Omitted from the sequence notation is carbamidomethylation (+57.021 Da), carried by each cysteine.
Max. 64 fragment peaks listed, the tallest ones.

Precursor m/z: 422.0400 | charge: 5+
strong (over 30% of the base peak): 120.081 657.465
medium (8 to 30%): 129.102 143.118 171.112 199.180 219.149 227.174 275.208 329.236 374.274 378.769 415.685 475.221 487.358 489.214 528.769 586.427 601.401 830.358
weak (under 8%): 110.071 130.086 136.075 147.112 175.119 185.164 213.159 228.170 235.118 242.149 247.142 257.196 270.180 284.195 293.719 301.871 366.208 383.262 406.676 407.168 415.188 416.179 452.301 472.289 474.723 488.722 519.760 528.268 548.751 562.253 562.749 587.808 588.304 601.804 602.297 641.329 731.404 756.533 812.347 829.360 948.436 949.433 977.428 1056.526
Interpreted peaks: y1 +K = 147.112 | y2 +K = 275.208 | y3 +V = 374.274 | y4 +L = 487.358 | y5 +V = 586.427 | y5²⁺ = 293.719 | y6 +A = 657.465 | y6²⁺ = 329.236 | y7 +V = 756.533 | y7²⁺ = 378.769 | y8²⁺ +F = 452.301 | y8³⁺ = 301.871 | b2 +IL = 227.174 | b10 = 1056.526 | b10²⁺ = 528.769 | b11²⁺ +F = 602.297 | y1-H2O = 129.102 | y1-NH3 = 130.086 | y2-H2O = 257.196 | b10-H2O²⁺ = 519.760 | a2 = 199.180 | int. VA-CO = 143.118 | int. VA = 171.112 | int. VL-CO = 185.164 | int. VL = 213.159 | int. FV-CO = 219.149 | int. VK = 228.170 | int. PH = 235.118 | int. FV = 247.142 | int. VAV = 270.180 | int. AVL = 284.195 | int. VAVL = 383.262 | imm(H) = 110.071 | imm(F) = 120.081
Ranked matches: {"ILPHHQN(deam)TGGFFVAVLVKK": "50%", "ILPHHQ(deam)NTGGFFVAVLVKK": "35%"}
Localization is not certain.
Protein: RNA cytosine C(5)-methyltransferase NSUN2 (NSUN2, Q08J23) | Residues: 412-430 | Organism: Homo sapiens | Neutral mass: 2105.164 Da

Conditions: The sample originates from Homo sapiens. The sample was digested using trypsin. Frag. method: HCD.